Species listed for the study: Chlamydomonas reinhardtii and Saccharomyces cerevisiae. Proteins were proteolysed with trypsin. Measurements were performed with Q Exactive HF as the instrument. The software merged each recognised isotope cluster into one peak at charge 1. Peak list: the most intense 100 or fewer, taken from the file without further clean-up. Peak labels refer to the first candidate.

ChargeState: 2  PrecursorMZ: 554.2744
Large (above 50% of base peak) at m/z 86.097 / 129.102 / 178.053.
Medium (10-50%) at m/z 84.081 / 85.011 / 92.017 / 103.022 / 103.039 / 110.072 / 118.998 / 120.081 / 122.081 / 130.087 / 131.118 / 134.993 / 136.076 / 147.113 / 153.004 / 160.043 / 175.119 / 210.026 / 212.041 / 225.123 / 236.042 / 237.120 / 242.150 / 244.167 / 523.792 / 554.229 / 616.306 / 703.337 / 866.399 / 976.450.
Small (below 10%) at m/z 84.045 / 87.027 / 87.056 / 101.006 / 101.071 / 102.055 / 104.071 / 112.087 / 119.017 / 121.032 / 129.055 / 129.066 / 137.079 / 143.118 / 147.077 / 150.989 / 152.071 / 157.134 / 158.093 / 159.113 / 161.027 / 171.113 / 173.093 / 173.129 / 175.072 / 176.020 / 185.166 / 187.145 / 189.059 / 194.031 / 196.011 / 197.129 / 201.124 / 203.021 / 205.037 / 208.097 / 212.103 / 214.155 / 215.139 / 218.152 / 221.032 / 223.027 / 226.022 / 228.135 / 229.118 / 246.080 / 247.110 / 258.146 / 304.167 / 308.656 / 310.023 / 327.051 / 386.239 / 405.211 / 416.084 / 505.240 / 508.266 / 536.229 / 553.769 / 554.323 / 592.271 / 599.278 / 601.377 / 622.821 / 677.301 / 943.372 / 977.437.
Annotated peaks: 147.113 (y1 +K) | 616.306 (y6) | 308.656 (y6^2) | 866.399 (y8 +YS) | 242.150 (b2 +IQ) | 405.211 (b3 +Y) | 703.337 (b6 +SPN) | 129.102 (y1-H2O) | 130.087 (y1-NH3) | 599.278 (y6-NH3) | 976.450 (y9-H2O) | 977.437 (y9-NH3) | 225.123 (b2-NH3) | 214.155 (a2) | 84.045 (imm Q-NH3) | 84.081 (imm K-NH3) | 86.097 (imm L/I) | 87.056 (imm N) | 101.071 (imm Q) | 136.076 (imm Y) | 137.079 (imm Y iso1)
Candidate: IQYSPNSGNK
Conf.: very high
Other contenders: none
Modified residues: none; Precursor mass error: -1.3 ppm; Share of listed intensity explained: 38%; Backbone bonds with an ion: 5 of 9; Protein: Maintenance of mitochondrial morphology protein 1 (MMM1, P41800); Precursor neutral mass: 1106.534 Da; Residues whose order the peaks leave open: I1-Q2, P5-N6, S7-N9